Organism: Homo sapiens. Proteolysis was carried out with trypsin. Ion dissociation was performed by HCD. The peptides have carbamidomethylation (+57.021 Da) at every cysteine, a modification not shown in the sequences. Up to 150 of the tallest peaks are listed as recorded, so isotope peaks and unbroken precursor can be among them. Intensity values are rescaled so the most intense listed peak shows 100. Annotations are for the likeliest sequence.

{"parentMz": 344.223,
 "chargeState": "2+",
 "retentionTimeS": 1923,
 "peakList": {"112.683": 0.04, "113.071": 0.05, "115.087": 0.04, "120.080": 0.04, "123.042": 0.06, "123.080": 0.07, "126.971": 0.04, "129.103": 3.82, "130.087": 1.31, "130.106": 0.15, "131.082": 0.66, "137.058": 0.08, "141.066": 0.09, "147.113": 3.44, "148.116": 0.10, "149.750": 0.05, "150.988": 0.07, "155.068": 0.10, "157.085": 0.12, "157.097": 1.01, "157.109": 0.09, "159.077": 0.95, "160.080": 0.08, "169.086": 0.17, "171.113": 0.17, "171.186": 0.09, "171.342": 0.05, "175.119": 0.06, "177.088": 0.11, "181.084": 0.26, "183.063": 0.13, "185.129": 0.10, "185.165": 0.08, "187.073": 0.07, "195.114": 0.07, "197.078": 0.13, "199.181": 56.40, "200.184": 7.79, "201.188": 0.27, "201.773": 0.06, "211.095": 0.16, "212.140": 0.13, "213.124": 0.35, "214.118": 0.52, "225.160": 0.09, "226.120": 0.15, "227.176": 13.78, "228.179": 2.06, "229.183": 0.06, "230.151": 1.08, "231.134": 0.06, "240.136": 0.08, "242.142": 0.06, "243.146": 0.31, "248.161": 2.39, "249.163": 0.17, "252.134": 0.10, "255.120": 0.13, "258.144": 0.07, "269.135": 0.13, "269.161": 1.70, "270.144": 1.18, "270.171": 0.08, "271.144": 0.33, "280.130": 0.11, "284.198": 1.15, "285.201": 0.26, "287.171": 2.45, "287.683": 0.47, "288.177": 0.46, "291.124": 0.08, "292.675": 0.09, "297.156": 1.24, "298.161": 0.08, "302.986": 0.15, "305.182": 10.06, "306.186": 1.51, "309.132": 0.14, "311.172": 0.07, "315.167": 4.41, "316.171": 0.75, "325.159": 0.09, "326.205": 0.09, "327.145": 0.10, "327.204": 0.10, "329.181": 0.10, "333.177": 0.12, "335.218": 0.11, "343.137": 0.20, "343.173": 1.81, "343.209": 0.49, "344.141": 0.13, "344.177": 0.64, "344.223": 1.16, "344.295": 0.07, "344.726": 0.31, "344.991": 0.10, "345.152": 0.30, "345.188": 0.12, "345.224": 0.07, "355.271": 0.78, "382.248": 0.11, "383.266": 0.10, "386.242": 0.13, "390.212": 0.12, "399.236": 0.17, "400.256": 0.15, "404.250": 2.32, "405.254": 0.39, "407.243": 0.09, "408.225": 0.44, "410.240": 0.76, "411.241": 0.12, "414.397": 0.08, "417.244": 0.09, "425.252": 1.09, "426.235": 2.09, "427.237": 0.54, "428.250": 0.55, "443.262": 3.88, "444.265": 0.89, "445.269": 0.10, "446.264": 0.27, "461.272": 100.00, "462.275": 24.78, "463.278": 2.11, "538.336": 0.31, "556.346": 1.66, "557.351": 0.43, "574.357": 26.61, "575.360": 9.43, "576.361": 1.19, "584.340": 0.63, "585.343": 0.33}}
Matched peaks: 461.272 [y5] | 199.181 [a2] | 574.357 [y6] | 462.275 [y5 13C] | 227.176 [b2] | 305.182 [y3] | 575.360 [y6 13C] | 200.184 [a2 13C] | 315.167 [internal GVGT] | 443.262 [y5-18] | 129.103 [y1-18] | 147.113 [y1] | 287.171 [y3-18] | 248.161 [y2] | 404.250 [y4] | 463.278 [y5 13C2] | 228.179 [b2 13C] | 556.346 [y6-18] | 306.186 [y3 13C] | 130.087 [y1-17] | 576.361 [y6 13C2] | 344.223 [prec^2] | 284.198 [b3] | 230.151 [y2-18] | 157.097 [internal GV] | 159.077 [internal GT] | 444.265 [y5-18 13C] | 355.271 [a4] | 316.171 [internal GVGT 13C] | 131.082 [internal GT-28] | 214.118 [internal GVG] | 287.683 [y6^2] | 288.177 [y3-18 13C] | 557.351 [y6-18 13C] | 405.254 [y4 13C] | 344.726 [prec^2 13C] | 201.188 [a2 13C2] | 285.201 [b3 13C] | 171.113 [internal LG] | 249.163 [y2 13C] | 130.106 [y1-18 13C] | 386.242 [y4-18] | 335.218 [prec-18^2] | 148.116 [y1 13C] | 445.269 [y5-18 13C2] | 383.266 [b4] | 327.204 [internal LGVG] | 141.066 [internal GT-18] | 240.136 [internal VGT-18] | 160.080 [internal GT 13C] | 258.144 [internal VGT] | 231.134 [y2-17] | 229.183 [b2 13C2]
ID: LLGVGTK
Estimated confidence: leaning, 70%
Other candidates: LIGVGTK (doubtful, 30%)
Observed mass: 686.431 Da